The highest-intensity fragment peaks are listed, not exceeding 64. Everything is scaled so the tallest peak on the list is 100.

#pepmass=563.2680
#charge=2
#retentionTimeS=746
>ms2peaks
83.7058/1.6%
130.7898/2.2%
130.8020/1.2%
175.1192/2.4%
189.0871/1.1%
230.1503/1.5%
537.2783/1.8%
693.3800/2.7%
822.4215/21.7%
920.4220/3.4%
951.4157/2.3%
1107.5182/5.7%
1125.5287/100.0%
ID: STDERAYQR (prob. 99%)
Chemical formula: C45H72N16O18; Monoisotopic mass: 1124.5210 Da; Matched intensity: 92%; Bonds covered: 5 of 8; Organism: Homo sapiens
Annotation: y(1) at 175.12, b(2) at 189.09, y(4) at 537.28, y(5) at 693.38, y(6) at 822.42, y(7)-17 at 920.42, b(8) at 951.42, prec at 1125.53

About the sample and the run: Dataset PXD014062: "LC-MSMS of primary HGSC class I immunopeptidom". Species sampled: Homo sapiens. Sample details: material: ovarian tumor tissue; clinical group: high-grade serous ovarian carcinoma; extract: MHC class I immunoprecipitated peptides (W6/32). Proteolytic digestion was not part of the sample preparation. Acquired on Q Exactive HF.